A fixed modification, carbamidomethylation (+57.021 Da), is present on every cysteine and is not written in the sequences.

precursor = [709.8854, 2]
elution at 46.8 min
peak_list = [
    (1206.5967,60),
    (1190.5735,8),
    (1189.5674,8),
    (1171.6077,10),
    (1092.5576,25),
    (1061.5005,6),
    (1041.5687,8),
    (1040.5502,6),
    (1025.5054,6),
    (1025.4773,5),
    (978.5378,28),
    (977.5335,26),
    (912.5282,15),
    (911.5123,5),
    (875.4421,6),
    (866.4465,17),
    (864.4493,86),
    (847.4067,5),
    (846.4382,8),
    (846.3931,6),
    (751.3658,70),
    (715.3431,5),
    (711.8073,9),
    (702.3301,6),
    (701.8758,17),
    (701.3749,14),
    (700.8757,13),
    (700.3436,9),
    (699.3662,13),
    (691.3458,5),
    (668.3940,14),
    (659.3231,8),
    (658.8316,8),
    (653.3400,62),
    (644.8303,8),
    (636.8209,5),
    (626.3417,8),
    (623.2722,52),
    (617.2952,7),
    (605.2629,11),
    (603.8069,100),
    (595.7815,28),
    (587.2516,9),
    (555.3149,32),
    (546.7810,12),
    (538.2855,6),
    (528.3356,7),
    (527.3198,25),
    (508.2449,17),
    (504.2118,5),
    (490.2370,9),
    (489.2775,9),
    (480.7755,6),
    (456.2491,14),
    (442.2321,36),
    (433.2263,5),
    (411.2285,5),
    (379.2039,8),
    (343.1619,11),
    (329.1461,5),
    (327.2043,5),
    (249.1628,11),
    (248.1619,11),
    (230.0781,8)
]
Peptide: LVNDLLKDEMTK (near certain, 99%)
Formula: C61H107N15O21S; Intensity explained: 80%; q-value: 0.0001; Order taken from the database: none
Peak annotations: 248.1619: y2 +TK, 379.2039: y3 +M, 508.2449: y4 +E, 623.2722: y5 +D, 751.3658: y6 +K, 864.4493: y7 +L, 977.5335: y8 +L, 489.2775: y8 2+, 1092.5576: y9 +D, 546.7810: y9 2+, 1206.5967: y10 +N, 603.8069: y10 2+, 653.3400: y11 2+ +V, 327.2043: b3 +LVN, 442.2321: b4 +D, 555.3149: b5 +L, 668.3940: b6 +L, 911.5123: b8 +KD, 1040.5502: b9 +E, 1171.6077: b10 +M, 636.8209: b11 2+ +T, 490.2370: y4-H2O, 605.2629: y5-H2O, 846.4382: y7-H2O, 847.4067: y7-NH3, 1189.5674: y10-NH3, 644.8303: y11-NH3 2+, 538.2855: b5-NH3, 527.3198: a5, 700.8757: precursor-H2O 2+, 701.3749: precursor-NH3 2+, 230.0781: internal ND, 329.1461: internal VND, 343.1619: internal NDL, 456.2491: internal NDLL, 504.2118: internal KDEM, 701.8758: precursor-NH3 2+ M+1, 978.5378: y8 M+1, 1190.5735: y10-NH3 M+1

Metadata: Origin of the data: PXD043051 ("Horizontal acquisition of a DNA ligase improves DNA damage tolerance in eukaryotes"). Organism of origin: Adineta vaga. The sample: material: whole animal soluble protein extract. Protein digestion was performed with trypsin. Instrument | timsTOF Pro.